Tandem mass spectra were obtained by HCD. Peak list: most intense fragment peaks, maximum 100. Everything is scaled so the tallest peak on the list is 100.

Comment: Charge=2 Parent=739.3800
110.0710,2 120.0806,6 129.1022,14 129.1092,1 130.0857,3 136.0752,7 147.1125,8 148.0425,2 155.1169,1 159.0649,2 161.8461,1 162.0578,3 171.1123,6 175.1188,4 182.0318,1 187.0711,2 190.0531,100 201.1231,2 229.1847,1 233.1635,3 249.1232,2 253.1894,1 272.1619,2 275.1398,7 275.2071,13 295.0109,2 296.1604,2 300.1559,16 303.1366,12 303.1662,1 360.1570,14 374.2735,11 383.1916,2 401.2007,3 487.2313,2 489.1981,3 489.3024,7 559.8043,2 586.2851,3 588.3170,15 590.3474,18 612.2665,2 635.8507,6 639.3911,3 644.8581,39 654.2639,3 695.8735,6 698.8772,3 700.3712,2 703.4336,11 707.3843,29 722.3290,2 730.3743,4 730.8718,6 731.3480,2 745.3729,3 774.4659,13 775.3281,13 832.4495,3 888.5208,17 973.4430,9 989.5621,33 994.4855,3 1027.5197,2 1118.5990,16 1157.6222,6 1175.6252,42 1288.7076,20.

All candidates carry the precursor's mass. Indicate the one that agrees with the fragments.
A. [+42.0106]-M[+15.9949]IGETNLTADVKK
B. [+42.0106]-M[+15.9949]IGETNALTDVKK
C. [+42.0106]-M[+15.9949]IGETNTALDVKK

B; [+42.0106]-M[+15.9949]IGETNALTDVKK.

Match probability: 0.99
Matched peaks:
147.1125	y(1)
275.2071	y(2)
374.2735	y(3)
489.3024	y(4)
590.3474	y(5)
703.4336	y(6)
774.4659	y(7)
888.5208	y(8)
989.5621	y(9)
1118.5990	y(10)
559.8043	y(10)²⁺
1175.6252	y(11)
588.3170	y(11)²⁺
1288.7076	y(12)
644.8581	y(12)²⁺
190.0531	b(1)
303.1366	b(2)
360.1570	b(3)
489.1981	b(4)
775.3281	b(7)
129.1022	y(1)-H2O
130.0857	y(1)-NH3
1157.6222	y(11)-H2O
635.8507	y(12)-H2O²⁺
296.1604	b(3)-CH4SO
162.0578	a(1)
275.1398	a(2)
707.3843	precursor-CH4SO²⁺
730.3743	precursor-H2O²⁺
730.8718	precursor-NH3²⁺
171.1123	internal IG
187.0711	internal GE
300.1559	internal IGE
401.2007	internal IGET